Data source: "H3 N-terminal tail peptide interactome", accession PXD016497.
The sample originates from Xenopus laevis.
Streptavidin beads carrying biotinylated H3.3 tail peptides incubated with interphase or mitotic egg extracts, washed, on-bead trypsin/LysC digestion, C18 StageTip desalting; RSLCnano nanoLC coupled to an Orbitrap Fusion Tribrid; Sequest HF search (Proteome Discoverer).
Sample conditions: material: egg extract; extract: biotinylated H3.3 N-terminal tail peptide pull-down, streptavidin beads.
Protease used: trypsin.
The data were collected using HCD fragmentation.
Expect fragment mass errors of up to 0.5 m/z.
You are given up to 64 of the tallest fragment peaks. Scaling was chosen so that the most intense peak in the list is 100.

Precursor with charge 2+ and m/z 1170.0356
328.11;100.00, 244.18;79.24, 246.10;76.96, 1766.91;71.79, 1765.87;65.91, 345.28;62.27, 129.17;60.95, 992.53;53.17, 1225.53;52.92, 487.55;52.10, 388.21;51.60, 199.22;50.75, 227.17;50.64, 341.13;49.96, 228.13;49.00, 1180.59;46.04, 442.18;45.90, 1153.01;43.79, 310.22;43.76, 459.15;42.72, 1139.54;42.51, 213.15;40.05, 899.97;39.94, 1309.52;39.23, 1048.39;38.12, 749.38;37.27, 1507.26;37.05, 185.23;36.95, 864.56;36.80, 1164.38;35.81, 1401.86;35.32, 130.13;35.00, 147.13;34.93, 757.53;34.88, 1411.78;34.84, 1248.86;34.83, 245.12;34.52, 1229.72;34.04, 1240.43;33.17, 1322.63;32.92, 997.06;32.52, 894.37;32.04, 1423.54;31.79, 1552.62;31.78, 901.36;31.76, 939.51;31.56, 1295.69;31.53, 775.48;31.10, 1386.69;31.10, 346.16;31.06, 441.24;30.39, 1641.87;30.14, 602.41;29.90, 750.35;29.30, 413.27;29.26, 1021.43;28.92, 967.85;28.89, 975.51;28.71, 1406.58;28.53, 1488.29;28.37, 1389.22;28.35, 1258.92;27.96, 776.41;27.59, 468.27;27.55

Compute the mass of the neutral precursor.
A neutral mass of 2338.057 Da follows from (m/z − 1.00728) × 2.

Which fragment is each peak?
147.13	y1 +K
388.21	y3 +LQ
602.41	y5 +DV
749.38	y6 +F
992.53	y8 +GW
1180.59	y10 +TS
1295.69	y11 +D
1423.54	y12 +Q
1552.62	y13 +E
246.10	b2 +NM
345.28	b3 +V
975.51	y8-17
1406.58	y12-17
328.11	b3-17

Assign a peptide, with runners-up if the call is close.
NMVQADQEQDTSGWFDVLQK (99%)